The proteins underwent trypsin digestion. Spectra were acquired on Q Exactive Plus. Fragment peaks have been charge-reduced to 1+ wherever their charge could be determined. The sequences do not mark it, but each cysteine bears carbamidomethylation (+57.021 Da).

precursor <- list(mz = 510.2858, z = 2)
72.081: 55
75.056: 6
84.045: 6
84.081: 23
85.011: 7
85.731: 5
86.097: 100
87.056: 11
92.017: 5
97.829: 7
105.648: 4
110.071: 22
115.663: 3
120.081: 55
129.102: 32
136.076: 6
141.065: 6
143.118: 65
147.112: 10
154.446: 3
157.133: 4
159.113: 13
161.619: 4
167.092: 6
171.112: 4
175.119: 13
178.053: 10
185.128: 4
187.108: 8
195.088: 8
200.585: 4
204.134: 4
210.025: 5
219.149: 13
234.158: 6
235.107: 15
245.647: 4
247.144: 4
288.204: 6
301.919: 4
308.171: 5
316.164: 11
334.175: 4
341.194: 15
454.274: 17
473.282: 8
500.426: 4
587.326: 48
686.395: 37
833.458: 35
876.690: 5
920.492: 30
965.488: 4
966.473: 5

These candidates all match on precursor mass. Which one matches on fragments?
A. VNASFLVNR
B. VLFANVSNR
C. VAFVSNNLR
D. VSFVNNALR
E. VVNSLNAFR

Answer: D, VSFVNNALR. Per candidate, the matched b and y ions number 2 for A, 2 for B, 4 for C, 9 for D and 2 for E.

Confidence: 99%
Marked peaks: 72.081: imm V | 86.097: imm L/I | 87.056: imm N | 120.081: imm F | 157.133: internal AL-CO | 159.113: a2 | 175.119: y1 | 185.128: internal AL | 187.108: b2 | 219.149: internal FV-CO | 235.107: internal SF | 247.144: internal FV | 288.204: y2 | 316.164: b3-H2O | 334.175: b3 | 473.282: y4 | 587.326: y5 | 686.395: y6 | 833.458: y7 | 920.492: y8